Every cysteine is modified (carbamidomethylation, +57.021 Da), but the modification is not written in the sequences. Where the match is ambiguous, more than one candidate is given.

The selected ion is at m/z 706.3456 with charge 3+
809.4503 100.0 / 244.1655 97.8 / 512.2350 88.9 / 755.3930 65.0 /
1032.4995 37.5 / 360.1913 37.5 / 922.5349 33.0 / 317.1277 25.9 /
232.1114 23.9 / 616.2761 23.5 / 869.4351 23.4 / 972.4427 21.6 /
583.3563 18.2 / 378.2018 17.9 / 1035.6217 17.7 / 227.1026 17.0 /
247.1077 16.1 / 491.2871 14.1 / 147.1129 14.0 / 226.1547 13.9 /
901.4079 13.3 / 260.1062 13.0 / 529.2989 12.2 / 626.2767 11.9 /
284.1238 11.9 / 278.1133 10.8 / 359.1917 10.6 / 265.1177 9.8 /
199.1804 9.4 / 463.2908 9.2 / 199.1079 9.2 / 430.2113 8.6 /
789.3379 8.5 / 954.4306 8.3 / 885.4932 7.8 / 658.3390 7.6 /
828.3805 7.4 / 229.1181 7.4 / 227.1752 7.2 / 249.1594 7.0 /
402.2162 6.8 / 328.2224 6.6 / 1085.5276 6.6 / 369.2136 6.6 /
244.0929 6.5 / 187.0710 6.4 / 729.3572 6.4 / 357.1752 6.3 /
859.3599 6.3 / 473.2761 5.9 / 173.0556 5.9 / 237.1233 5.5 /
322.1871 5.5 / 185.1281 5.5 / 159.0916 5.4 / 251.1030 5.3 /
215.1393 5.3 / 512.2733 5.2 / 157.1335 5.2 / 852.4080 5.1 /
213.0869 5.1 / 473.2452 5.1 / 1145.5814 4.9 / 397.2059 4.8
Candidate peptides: {"CVGIGEIDGAIYNPEGIDPK": "confident, 99%"}
Elemental formula: C92H145N23O32S
Calculated mass: 2116.0147 Da
Mass error: +0.1 ppm
Explained intensity: 64%
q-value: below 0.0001
Neutral mass: 2116.015 Da
Peak labels:
y1 147.1129
int. AI-CO 157.1335
int. DG 173.0556
int. AI 185.1281
int. GE 187.0710
int. PE-CO 199.1079
int. DP 213.0869
y2-H2O 226.1547
int. PE 227.1026
int. ID 229.1181
a2 232.1114
int. DGA 244.0929
y2 244.1655
b2 260.1062
int. YN 278.1133
int. PEG 284.1238
b3 317.1277
int. GIGE 357.1752
y3 359.1917
y7^2 378.2018
int. PEGI 397.2059
a4 402.2162
b4 430.2113
int. PEGID 512.2350
y5-NH3 512.2733
y5 529.2989
b6 616.2761
y6 658.3390
b7 729.3572
y7 755.3930
y8-NH3 852.4080
y8 869.4351
b9 901.4079
b10-H2O 954.4306
b10 972.4427
y9 1032.4995
b11 1085.5276
y10 1145.5814

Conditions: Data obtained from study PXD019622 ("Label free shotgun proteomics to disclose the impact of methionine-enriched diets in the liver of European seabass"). Sample: Dicentrarchus labrax. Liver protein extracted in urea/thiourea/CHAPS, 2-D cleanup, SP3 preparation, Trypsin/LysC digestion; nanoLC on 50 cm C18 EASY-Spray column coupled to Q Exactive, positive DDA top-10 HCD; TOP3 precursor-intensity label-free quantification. Proteins were subjected to digestion with trypsin. Spectra were acquired on Q Exactive.